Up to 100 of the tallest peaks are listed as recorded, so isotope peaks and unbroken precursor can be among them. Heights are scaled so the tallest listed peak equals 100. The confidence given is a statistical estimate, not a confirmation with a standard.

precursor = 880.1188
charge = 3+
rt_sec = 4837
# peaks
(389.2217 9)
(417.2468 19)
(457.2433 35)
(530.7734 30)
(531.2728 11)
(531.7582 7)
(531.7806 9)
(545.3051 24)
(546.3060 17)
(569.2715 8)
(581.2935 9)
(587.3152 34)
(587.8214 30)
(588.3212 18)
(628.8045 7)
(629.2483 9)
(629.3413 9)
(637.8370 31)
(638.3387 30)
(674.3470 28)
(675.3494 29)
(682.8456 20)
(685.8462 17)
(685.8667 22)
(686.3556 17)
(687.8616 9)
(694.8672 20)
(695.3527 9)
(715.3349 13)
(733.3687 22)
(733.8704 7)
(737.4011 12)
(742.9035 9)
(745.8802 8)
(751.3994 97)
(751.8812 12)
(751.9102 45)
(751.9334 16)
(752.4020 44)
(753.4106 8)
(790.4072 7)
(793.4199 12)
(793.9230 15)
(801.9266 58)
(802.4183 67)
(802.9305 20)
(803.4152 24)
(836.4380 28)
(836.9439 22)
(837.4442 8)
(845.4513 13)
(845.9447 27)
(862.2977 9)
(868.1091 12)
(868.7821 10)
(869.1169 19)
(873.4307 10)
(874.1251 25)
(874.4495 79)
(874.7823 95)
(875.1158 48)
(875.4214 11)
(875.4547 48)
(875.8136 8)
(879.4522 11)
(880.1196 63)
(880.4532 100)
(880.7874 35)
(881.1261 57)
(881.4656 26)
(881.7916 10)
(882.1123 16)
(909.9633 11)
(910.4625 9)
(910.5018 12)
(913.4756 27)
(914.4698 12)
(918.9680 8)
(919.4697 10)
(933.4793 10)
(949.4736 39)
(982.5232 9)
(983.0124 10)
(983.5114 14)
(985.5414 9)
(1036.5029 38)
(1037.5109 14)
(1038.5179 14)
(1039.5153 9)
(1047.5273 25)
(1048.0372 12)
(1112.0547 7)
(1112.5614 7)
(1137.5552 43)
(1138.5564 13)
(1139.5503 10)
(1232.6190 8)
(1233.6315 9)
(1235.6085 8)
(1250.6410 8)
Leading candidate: GRSDADLVVFLTNLTSFQEQLER
Match probability: 0.99
Elemental formula: C115H184N32O39 | Calculated monoisotopic mass: 2637.3398 Da | Mass error: -2.0 ppm | Backbone bonds with an ion: 14 of 22 | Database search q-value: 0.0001
Ions assigned:
m/z 417.2468: y3
m/z 457.2433: b9^2
m/z 530.7734: b10^2
m/z 531.2728: b10^2 M+1
m/z 545.3051: y4
m/z 546.3060: y4 M+1
m/z 569.2715: y9^2
m/z 587.3152: b11^2
m/z 587.8214: b11^2 M+1
m/z 588.3212: b11^2 M+2
m/z 637.8370: b12^2
m/z 638.3387: b12^2 M+1
m/z 674.3470: y5
m/z 682.8456: y11^2
m/z 685.8667: b13-H2O^2
m/z 686.3556: b13-NH3^2
m/z 694.8672: b13^2
m/z 715.3349: b7
m/z 733.3687: y12^2
m/z 733.8704: y12^2 M+1
m/z 742.9035: b14-NH3^2
m/z 751.3994: b14^2
m/z 793.4199: b15-NH3^2
m/z 793.9230: b15-NH3^2 M+1
m/z 801.9266: b15^2
m/z 802.4183: y6
m/z 803.4152: y6 M+1
m/z 836.4380: b16-H2O^2
m/z 836.9439: b16-H2O^2 M+1
m/z 837.4442: b16-H2O^2 M+2
m/z 845.4513: b16^2
m/z 874.1251: precursor-H2O^3
m/z 874.4495: precursor-NH3^3
m/z 874.7823: precursor-NH3^3 M+1
m/z 875.1158: precursor-NH3^3 M+2
m/z 875.4547: precursor-NH3^3 M+3
m/z 880.1196: precursor^3
m/z 880.4532: precursor^3 M+1
m/z 880.7874: precursor^3 M+2
m/z 881.1261: precursor^3 M+3
m/z 909.9633: b17-H2O^2
m/z 910.4625: b17-H2O^2 M+1
m/z 913.4756: b9
m/z 918.9680: b17^2
m/z 919.4697: b17^2 M+1
m/z 949.4736: y7
m/z 983.0124: b18^2
m/z 983.5114: b18^2 M+1
m/z 1036.5029: y8
m/z 1037.5109: y8 M+1
m/z 1038.5179: y8 M+2
m/z 1039.5153: y8 M+3
m/z 1047.5273: b19^2
m/z 1048.0372: b19^2 M+1
m/z 1137.5552: y9
m/z 1138.5564: y9 M+1
m/z 1139.5503: y9 M+2
m/z 1232.6190: b22^2
m/z 1233.6315: y10-NH3
m/z 1250.6410: y10

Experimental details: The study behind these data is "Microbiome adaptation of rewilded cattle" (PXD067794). The sample comes from Bos taurus. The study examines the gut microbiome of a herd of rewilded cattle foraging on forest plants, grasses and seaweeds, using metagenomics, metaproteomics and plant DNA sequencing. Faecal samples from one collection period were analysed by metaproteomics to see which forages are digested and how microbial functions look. Conditions of this sample: material: feces; setting: rewilded free-ranging herd, forest and coastal foraging; extract: microbial cell protein, in-gel tryptic digest. Digestion was done with trypsin. The mass spectrometer used for acquisition was timsTOF Pro.